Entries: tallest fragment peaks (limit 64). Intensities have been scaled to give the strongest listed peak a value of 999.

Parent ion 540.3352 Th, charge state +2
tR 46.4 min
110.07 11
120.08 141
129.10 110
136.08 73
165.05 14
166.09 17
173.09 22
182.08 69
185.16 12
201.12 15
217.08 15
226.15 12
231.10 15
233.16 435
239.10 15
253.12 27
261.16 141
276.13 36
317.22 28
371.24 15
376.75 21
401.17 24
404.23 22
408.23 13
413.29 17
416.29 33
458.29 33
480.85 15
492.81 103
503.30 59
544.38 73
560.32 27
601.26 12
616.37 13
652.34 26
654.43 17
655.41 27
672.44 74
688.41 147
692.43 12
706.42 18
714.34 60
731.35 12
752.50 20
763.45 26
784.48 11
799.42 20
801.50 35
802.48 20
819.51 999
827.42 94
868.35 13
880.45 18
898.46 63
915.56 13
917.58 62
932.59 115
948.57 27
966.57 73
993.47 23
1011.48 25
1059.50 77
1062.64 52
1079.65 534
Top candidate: FIFQKVGKL
Probability correct: 0.85
Lower-ranked matches: FLFQKVGKL 0.15
Leucine and isoleucine cannot be told apart here.
Modified residues: none | Calculated mass: 1078.6539 Da | Precursor error: +1.8 ppm | Explained intensity: 53% | Bond coverage: 7 of 8
Peak labels for the first candidate:
mz,ion
120.08,imm. F
233.16,a2
261.16,b2
276.13,FQ internal
317.22,y3
404.23,FQK internal
408.23,b3
413.29,KVGK internal
416.29,y4
458.29,y8-NH3^2+
503.30,FQKV internal
544.38,y5
655.41,y6-NH3
672.44,y6
763.45,b6
802.48,y7-NH3
819.51,y7
915.56,y8-NH3
932.59,y8
948.57,b8
Probable co-eluting peptide: EERADLIAY, charge 2, m/z 540.27; its peaks: y1 182.08, y2 253.12, b5 601.26, b6 714.34, b7 827.42, b8 898.46

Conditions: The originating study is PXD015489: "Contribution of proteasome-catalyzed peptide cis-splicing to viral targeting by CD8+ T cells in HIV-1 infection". Sample origin: Homo sapiens. Recorded for this sample: strain: C8166; material: T cell line cells; treatment: uninfected; extract: HLA class I-bound peptides (W6/32 immunoprecipitation). The spectra come from peptides that were not subjected to protease digestion. Spectra from Orbitrap Fusion Lumos.